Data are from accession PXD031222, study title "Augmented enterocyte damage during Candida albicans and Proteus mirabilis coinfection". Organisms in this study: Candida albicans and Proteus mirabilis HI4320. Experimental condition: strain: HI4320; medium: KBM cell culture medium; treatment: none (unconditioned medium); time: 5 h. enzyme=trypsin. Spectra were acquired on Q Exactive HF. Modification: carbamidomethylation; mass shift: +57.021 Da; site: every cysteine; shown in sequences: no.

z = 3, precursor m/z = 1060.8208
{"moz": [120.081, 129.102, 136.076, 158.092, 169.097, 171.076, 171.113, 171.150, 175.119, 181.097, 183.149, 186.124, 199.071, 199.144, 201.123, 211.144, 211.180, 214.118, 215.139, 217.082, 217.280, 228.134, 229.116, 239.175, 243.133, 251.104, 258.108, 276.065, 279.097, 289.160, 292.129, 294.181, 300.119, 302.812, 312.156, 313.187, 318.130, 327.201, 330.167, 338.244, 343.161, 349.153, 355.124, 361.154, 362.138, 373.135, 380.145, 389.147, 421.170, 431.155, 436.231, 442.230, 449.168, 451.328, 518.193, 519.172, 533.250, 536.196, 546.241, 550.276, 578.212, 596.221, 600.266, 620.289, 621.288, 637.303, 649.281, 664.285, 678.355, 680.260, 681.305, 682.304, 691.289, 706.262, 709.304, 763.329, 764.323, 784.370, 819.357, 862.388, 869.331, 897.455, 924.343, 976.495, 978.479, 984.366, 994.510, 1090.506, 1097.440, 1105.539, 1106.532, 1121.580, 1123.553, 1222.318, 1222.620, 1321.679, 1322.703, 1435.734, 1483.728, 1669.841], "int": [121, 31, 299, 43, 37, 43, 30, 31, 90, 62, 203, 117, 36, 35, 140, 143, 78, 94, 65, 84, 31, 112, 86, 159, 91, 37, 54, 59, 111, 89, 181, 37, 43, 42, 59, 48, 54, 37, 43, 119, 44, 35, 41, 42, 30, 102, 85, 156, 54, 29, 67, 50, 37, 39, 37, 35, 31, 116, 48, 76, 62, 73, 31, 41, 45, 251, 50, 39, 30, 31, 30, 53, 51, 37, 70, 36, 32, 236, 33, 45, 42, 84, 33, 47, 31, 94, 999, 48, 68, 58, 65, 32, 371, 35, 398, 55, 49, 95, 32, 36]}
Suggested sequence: YDTSELCDIYQEDINVVEPLFSNFGGR (very high, 99%)
Modified residues: only the fixed ones
Formula: C140H206N34O49S
Protein: Regulator of ribonuclease activity A (rraA, B4F169)
Order not fixed by the main ion series: Y1-D2, S4-E5, Y10-I14
Annotation: 120.081 = F immonium; 136.076 = Y immonium; 158.092 = y(1)-NH3; 171.150 = internal VV-CO; 175.119 = y(1); 183.149 = internal PL-CO; 186.124 = internal NV-CO; 199.071 = internal DT-H2O; 199.144 = internal VV; 201.123 = internal DI-CO; 211.144 = internal PL; 214.118 = internal NV; 215.139 = internal EL-CO; 217.082 = internal DT; 228.134 = internal IN; 229.116 = internal DI; 243.133 = internal EL; 251.104 = a(2); 258.108 = internal QE; 276.065 = internal CD; 279.097 = b(2); 289.160 = y(3); 292.129 = internal YQ; 300.119 = internal TSE-H2O; 312.156 = internal SEL-H2O; 313.187 = internal NVV; 318.130 = internal TSE; 327.201 = internal INV; 330.167 = internal SEL; 343.161 = internal DIN; 349.153 = internal FSN; 355.124 = internal QED-H2O; 362.138 = b(3)-H2O; 373.135 = internal QED; 380.145 = b(3); 389.147 = internal LCD; 421.170 = internal YQE; 436.231 = y(4); 442.230 = internal DINV; 449.168 = b(4)-H2O; 518.193 = internal ELCD; 533.250 = y(5)-NH3; 536.196 = internal YQED; 550.276 = y(5); 578.212 = b(5)-H2O; 596.221 = b(5); 637.303 = y(6); 681.305 = a(6); 691.289 = b(6)-H2O; 709.304 = b(6); 784.370 = y(7); 869.331 = b(7); 897.455 = y(8); 976.495 = y(9)-H2O; 984.366 = b(8); 994.510 = y(9); 1097.440 = b(9); 1105.539 = y(10)-H2O; 1106.532 = y(10)-NH3; 1123.553 = y(10); 1222.620 = y(11); 1321.679 = y(12); 1435.734 = y(13)